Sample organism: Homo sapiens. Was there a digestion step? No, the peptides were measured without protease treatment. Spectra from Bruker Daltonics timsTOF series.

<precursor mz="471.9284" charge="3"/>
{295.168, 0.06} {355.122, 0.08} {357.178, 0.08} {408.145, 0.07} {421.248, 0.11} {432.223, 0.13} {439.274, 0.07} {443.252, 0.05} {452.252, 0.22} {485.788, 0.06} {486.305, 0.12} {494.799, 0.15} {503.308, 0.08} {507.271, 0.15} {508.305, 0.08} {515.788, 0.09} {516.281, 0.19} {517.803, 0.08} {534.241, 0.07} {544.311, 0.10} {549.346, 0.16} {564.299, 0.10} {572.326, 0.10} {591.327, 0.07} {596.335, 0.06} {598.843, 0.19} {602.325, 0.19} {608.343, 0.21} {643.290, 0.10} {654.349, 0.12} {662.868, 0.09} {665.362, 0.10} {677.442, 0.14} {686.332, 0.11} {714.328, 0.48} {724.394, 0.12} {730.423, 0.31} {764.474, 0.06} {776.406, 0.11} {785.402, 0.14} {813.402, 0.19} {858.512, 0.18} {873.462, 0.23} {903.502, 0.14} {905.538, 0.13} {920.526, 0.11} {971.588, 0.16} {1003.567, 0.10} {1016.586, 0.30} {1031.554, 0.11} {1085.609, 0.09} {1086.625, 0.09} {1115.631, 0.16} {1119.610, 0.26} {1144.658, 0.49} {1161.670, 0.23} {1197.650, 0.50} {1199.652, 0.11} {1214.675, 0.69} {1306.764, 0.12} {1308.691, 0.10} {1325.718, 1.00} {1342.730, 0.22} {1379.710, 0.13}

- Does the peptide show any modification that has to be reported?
  No reportable modification.

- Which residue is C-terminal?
  The residue is tyrosine (Y).

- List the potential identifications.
  AQQDLKKGLHLY
How sure: almost certain, 99%

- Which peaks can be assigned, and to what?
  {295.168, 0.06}[y2] {355.122, 0.08}[?] {357.178, 0.08}[internal QDL] {408.145, 0.07}[?] {421.248, 0.11}[y7-17^2] {432.223, 0.13}[y3] {439.274, 0.07}[?] {443.252, 0.05}[?] {452.252, 0.22}[?] {485.788, 0.06}[?] {486.305, 0.12}[y8^2] {494.799, 0.15}[?] {503.308, 0.08}[?] {507.271, 0.15}[?] {508.305, 0.08}[?] {515.788, 0.09}[?] {516.281, 0.19}[?] {517.803, 0.08}[?] {534.241, 0.07}[?] {544.311, 0.10}[?] {549.346, 0.16}[?] {564.299, 0.10}[?] {572.326, 0.10}[?] {591.327, 0.07}[?] {596.335, 0.06}[?] {598.843, 0.19}[y10-18^2] {602.325, 0.19}[y5] {608.343, 0.21}[b11-17^2] {643.290, 0.10}[?] {654.349, 0.12}[?] {662.868, 0.09}[y11-18^2] {665.362, 0.10}[?] {677.442, 0.14}[?] {686.332, 0.11}[?] {714.328, 0.48}[?] {724.394, 0.12}[?] {730.423, 0.31}[y6] {764.474, 0.06}[?] {776.406, 0.11}[?] {785.402, 0.14}[?] {813.402, 0.19}[?] {858.512, 0.18}[y7] {873.462, 0.23}[?] {903.502, 0.14}[?] {905.538, 0.13}[?] {920.526, 0.11}[?] {971.588, 0.16}[y8] {1003.567, 0.10}[?] {1016.586, 0.30}[?] {1031.554, 0.11}[?] {1085.609, 0.09}[?] {1086.625, 0.09}[y9] {1115.631, 0.16}[?] {1119.610, 0.26}[b10] {1144.658, 0.49}[?] {1161.670, 0.23}[?] {1197.650, 0.50}[y10-17] {1199.652, 0.11}[?] {1214.675, 0.69}[y10] {1306.764, 0.12}[?] {1308.691, 0.10}[?] {1325.718, 1.00}[y11-17] {1342.730, 0.22}[y11] {1379.710, 0.13}[?]
Probable second peptide in the scan: APSRNGMVL, 2+, precursor 472.75. Ions: 714.33 b7; 776.41 y7; 813.40 b8; 873.46 y8